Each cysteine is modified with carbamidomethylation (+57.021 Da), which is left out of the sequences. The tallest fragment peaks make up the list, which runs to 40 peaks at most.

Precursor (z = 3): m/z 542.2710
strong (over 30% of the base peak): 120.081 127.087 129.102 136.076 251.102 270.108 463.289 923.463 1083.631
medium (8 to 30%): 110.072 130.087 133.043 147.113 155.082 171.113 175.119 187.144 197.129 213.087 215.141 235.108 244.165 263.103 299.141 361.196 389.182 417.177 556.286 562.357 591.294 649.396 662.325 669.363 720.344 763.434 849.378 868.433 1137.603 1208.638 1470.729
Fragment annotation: y1-H2O 129.102, a2 127.087, y8 923.463, b3 270.108, immonium F 120.081, y4 463.289, b2 155.082, y7 763.434, y11 1208.638, y1 147.113, immonium C(cam) 133.043, y10 1137.603, b4 417.177, y13 1470.729, y6 649.396, a4 389.182, y1-NH3 130.087, y5 562.357
Suggested sequence: GPDFATICNSVTSKK (confidence 0.99)
Mods: only the fixed ones; Precursor mass error: -0.9 ppm; Bond coverage: 10 of 14; Protein: Triosephosphate isomerase (LOC100829343, I1IS83); Protein positions: 285-299; Taxon: Brachypodium distachyon; Precursor neutral mass: 1623.791 Da; Residues whose order the peaks leave open: G1-P2, T6-I7, T12-K14

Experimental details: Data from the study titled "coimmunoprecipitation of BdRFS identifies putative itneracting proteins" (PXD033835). Source organism: Brachypodium distachyon. Recorded for this sample: material: leaf; health: healthy; extract: co-immunoprecipitation eluate, in-gel trypsin digest. Digested with trypsin. What were the spectra measured on? Q Exactive HF. Fragments with a clear isotope pattern were recalculated as singly charged ions.